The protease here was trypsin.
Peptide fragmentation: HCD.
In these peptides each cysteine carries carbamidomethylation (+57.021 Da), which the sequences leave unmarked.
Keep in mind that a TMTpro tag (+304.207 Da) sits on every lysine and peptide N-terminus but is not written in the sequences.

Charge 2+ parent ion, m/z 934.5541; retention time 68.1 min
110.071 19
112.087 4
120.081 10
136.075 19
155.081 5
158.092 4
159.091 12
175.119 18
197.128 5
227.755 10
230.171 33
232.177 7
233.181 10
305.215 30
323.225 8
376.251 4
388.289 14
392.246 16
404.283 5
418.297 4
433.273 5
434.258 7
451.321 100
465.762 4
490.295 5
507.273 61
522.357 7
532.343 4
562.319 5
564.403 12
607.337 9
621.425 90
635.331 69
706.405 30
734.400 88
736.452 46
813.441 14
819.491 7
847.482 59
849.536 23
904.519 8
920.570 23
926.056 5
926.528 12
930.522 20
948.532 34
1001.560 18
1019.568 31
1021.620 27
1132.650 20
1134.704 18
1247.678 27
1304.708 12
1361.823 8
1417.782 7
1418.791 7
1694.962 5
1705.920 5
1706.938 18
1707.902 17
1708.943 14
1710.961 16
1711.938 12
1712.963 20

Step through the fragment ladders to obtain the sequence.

For precursor m/z 934.5541 and charge 2+: neutral mass 1867.094 Da.

y ladder, starting at 19.018 for water plus a proton, read from the C-terminus:
y1 451.321: +432.303 = K(+304.21)
y2 564.403: +113.082 = L/I
y3 621.425: +57.022 = G
y4 736.452: +115.027 = perhaps D
y5 849.536: +113.084 = L/I
y6 920.570: +71.034 = A
y7 1021.620: +101.050 = T
y8 1134.704: +113.084 = L/I
y10 1361.823: +227.119 = perhaps A + R, or L/I + N, or Q + V (order unknown)
Subtract the last y ion from the whole peptide (MH+): 506.28 = perhaps A + M, or D + S, after taking off the terminal +304.21 (order unknown)

b series (read from the N-terminus; start 1.007, a proton):
b1 392.246: +391.239 = S with the terminal +304.21
b2 507.273: +115.027 = D
b3 635.331: +128.058 = Q
b4 734.400: +99.069 = V
b5 847.482: +113.082 = L/I
b6 948.532: +101.050 = T
b7 1019.568: +71.036 = A
b8 1132.650: +113.082 = L/I
b9 1247.678: +115.028 = perhaps D
b10 1304.708: +57.030 = G
b11 1417.782: +113.074 = L/I
From the final b ion to the full peptide (MH+, water subtracted): 432.31 = K(+304.21)

Combined: SDQVLTAL<115.028>GLK. These steps give only the mass of each gap. L is written for L/I.

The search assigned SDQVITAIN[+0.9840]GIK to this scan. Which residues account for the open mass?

Gap 115.028 -> N[+0.9840] (115.027)
The whole peptide comes to 1867.091 Da, against 1867.094 measured.

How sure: very high
Peak labels: 305.215: intact tag; 392.246: b1; 451.321: y1; 507.273: b2; 564.403: y2; 607.337: a3; 621.425: y3; 635.331: b3; 706.405: a4; 734.400: b4; 736.452: y4; 819.491: a5; 847.482: b5; 849.536: y5; 920.570: y6; 930.522: b6-18; 948.532: b6; 1001.560: b7-18; 1019.568: b7; 1021.620: y7; 1132.650: b8; 1134.704: y8; 1247.678: b9; 1304.708: b10; 1361.823: y10; 1417.782: b11; 1418.791: b11+i